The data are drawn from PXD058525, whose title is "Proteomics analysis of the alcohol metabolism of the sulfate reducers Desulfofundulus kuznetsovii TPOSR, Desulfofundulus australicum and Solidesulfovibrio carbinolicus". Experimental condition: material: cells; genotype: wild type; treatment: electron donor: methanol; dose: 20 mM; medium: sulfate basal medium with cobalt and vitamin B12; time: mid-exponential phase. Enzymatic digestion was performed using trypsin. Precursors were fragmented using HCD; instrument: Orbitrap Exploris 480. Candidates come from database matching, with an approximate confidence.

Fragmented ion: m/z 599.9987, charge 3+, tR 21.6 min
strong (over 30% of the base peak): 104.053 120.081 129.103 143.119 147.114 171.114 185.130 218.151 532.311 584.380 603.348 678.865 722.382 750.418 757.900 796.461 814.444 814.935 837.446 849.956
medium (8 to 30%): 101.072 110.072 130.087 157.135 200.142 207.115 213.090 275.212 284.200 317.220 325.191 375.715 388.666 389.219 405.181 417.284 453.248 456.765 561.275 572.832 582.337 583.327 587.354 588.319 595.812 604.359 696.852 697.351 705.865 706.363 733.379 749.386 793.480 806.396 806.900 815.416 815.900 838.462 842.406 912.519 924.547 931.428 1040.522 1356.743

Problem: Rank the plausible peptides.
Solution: VAIASPDGYKPDPAVVAK (confidence 99%)

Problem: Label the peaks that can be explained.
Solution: 757.900 [y15++]; 678.865 [y13++]; 129.103 [y1-H2O]; 143.119 [a2]; 722.382 [y14++]; 171.114 [b2]; 584.380 [y6]; 796.461 [y8]; 814.444 [y16++]; 147.114 [y1]; 849.956 [y17++]; 185.130 [int AI]; 218.151 [y2]; 157.135 [int AI-CO]; 317.220 [y3]; 130.087 [y1-NH3]; 284.200 [b3]; 200.142 [y2-H2O]; 389.219 [int YKP]; 213.090 [int PD]; 749.386 [y15-NH3++]

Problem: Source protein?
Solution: Ornithine carbamoyltransferase (argF, A0A4P6HMU3, Solidesulfovibrio carbinolicus), residues 174 to 191.

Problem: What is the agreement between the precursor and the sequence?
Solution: The expected m/z is 599.9964, making the error +3.9 ppm.

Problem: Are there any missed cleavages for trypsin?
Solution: There are none.

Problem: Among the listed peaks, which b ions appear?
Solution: b2 and b3.